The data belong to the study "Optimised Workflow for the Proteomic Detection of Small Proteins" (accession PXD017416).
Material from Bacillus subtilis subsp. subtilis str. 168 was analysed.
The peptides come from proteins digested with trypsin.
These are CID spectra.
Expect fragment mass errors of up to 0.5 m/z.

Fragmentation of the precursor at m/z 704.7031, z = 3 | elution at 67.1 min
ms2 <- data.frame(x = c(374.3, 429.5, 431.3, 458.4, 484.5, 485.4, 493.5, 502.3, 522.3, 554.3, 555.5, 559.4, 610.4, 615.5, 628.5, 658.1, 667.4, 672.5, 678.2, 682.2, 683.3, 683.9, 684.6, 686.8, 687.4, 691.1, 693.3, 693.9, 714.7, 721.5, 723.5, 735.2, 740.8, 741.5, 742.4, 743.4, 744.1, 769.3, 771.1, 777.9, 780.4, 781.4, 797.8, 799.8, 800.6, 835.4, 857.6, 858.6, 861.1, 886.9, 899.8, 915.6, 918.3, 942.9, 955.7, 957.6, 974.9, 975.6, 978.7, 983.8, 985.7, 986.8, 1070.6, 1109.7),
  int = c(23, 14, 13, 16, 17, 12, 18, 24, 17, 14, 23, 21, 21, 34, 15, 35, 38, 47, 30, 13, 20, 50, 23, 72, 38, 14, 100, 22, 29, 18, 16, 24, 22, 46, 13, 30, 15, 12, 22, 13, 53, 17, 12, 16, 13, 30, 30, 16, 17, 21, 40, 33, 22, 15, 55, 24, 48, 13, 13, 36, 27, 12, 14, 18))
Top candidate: E[+57.0215]GAEQIISEIQNQLQNLK
How sure: 0.25
Alternative assignments: EGAE[+57.0215]QIISEIQNQLQNLK (0.20); [+57.0215]-EGAEQIISEIQNQLQNLK (0.20)
The fragments leave the site open.
Fragment assignments under the best match: 374.3 y3 | 429.5 y7 2+ | 493.5 y8 2+ | 502.3 y4 | 554.3 b5-H2O | 615.5 y5 | 628.5 b11 2+ | 658.1 y11 2+ | 667.4 b6-H2O | 714.7 y12 2+ | 743.4 y6 | 771.1 y13 2+ | 835.4 y14 2+ | 857.6 y7 | 858.6 y7 iso1 | 861.1 b15-H2O 2+ | 899.8 y15 2+ | 983.8 b17 2+ | 985.7 y8 | 986.8 y8 iso1